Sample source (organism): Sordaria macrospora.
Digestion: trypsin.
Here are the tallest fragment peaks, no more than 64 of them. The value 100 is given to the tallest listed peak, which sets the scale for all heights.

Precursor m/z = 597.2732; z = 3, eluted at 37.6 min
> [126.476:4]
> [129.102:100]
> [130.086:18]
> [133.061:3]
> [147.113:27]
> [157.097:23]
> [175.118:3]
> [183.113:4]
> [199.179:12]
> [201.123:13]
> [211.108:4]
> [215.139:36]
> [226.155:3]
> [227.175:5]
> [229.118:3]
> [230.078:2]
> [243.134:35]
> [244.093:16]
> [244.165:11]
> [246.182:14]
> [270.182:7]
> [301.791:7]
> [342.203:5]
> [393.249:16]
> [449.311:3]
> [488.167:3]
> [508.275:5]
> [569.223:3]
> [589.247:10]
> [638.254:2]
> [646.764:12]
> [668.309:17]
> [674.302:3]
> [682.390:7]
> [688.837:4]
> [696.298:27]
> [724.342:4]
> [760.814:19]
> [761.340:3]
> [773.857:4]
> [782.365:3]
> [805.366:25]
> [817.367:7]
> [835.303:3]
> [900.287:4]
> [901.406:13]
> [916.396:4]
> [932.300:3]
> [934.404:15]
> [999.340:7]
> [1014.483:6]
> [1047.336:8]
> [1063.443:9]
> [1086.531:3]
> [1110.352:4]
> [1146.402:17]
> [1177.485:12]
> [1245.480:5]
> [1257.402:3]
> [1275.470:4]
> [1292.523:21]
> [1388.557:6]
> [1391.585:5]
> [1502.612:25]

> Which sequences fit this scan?
GVIEVDNEEHC[Carbamidomethyl]DFVK
Probability correct: 99%
Other candidates: none found

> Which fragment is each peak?
147.113: y1
246.182: y2
393.249: y3
508.275: y4
668.309: y5
805.366: y6
934.404: y7
1063.443: y8
1177.485: y9
589.247: y9^2
1292.523: y10
646.764: y10^2
1391.585: y11
696.298: y11^2
760.814: y12^2
817.367: y13^2
157.097: b2
270.182: b3
130.086: y1-NH3
916.396: y7-H2O
638.254: y10-NH3^2
1502.612: y12-H2O
129.102: a2
201.123: internal-EV-CO
211.108: internal-EV-H2O
215.139: internal-IE-CO
229.118: internal-EV
230.078: internal-DN
243.134: internal-IE
244.093: internal-NE
342.203: internal-VIE

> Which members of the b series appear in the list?
b2 and b3.

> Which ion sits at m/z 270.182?
m/z 270.182 corresponds to b3, i.e. the first 3 residues (GVI), charge 1+.